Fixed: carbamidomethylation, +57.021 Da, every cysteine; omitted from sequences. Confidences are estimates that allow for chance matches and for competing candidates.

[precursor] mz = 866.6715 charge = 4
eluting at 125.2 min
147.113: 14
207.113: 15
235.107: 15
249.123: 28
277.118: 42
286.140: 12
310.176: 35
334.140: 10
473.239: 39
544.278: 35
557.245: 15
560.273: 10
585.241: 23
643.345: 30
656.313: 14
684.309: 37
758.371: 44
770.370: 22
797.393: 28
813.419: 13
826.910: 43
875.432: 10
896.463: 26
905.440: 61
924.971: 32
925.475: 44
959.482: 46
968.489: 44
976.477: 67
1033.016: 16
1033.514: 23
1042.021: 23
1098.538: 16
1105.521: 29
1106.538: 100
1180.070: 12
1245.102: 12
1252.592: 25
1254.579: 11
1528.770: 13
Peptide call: FENGHVLVNSNGDRIPVSFEFEAFDVAYYK [secure, 99%]
Formula: C160H227N39O48 | Theoretical neutral mass: 3462.6521 Da | Error: +1.4 ppm | Matched intensity: 96% | Bond coverage: 22 of 29 | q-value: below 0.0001 | Protein match: Uncharacterized protein (Bd2726, Q6MJP4) | Residues: 621-650 | Protein's organism: Bdellovibrio bacteriovorus
Labelled peaks: y1 (147.113), int SF-CO (207.113), int SF (235.107), a2 (249.123), b2 (277.118), int DVA (286.140), y2 (310.176), int AFD (334.140), y3 (473.239), y4 (544.278), a5 (557.245), int PVSFE (560.273), b5 (585.241), y5 (643.345), a6 (656.313), b6 (684.309), y6 (758.371), b14 2+ (770.370), b7 (797.393), b15 2+ (826.910), b16 2+ (875.432), b8 (896.463), y7 (905.440), b17 2+ (924.971), b17 2+ iso1 (925.475), b18-H2O 2+ (959.482), b18 2+ (968.489), y8 (976.477), b19-H2O 2+ (1033.016), b19-NH3 2+ (1033.514), b19 2+ (1042.021), y18 2+ (1098.538), y9 (1105.521), b20 2+ (1106.538), b21 2+ (1180.070), y10 (1252.592)

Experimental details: Conditions of this sample: organism: Bdellovibrio bacteriovorus; material: cells; extract: whole cell extract; method: Q Exactive, HCD, 120 min gradient. Proteolytic enzyme: trypsin. MS/MS fragmentation: HCD.